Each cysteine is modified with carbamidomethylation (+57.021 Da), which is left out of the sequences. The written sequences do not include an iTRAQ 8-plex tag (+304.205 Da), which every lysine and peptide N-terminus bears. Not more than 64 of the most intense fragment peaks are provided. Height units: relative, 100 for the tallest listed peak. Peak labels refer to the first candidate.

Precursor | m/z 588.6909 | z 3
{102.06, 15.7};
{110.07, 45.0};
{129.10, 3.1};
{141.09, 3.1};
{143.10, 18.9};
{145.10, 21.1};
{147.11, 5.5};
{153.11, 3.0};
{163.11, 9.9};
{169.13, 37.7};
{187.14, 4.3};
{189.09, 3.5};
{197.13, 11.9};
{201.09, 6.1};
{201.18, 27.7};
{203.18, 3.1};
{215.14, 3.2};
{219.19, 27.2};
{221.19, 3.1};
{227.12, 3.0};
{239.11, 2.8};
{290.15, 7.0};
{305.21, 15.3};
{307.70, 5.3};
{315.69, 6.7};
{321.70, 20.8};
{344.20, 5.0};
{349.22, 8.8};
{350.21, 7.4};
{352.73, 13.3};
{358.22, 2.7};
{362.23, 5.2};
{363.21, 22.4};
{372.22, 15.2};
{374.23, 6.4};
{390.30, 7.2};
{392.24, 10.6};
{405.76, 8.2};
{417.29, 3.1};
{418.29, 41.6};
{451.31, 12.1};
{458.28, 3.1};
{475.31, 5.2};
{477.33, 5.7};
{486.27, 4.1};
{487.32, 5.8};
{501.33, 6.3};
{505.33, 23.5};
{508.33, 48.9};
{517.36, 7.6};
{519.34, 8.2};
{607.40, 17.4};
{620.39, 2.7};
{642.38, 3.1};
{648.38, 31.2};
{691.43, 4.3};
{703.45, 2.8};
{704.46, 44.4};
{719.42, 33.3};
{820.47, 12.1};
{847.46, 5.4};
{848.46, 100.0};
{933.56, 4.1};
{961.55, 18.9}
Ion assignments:
m/z 451.31: y1
m/z 508.33: y2
m/z 607.40: y3
m/z 704.46: y4
m/z 352.73: y4++
m/z 505.33: b2
m/z 648.38: b3
m/z 719.42: b4
m/z 848.46: b5
m/z 961.55: b6
m/z 487.32: b2-H2O
m/z 477.33: a2
m/z 620.39: a3
m/z 820.47: a5
m/z 169.13: internal VP-CO
m/z 197.13: internal VP
m/z 201.09: internal AE
m/z 102.06: Imm-E
m/z 305.21: intact tag
Best match: VTE(+14.02)AEIVPVGK, 0.35
Neutral mass: 1763.051 Da

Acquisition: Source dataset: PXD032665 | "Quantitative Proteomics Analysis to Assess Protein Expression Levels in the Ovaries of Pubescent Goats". Source species: Capra hircus. Experimental condition: strain: Anhui white goat; material: ovary; itraq mix: prepubertal and pubertal ovaries. Protein cleavage by trypsin. What were the spectra measured on? Q Exactive HF.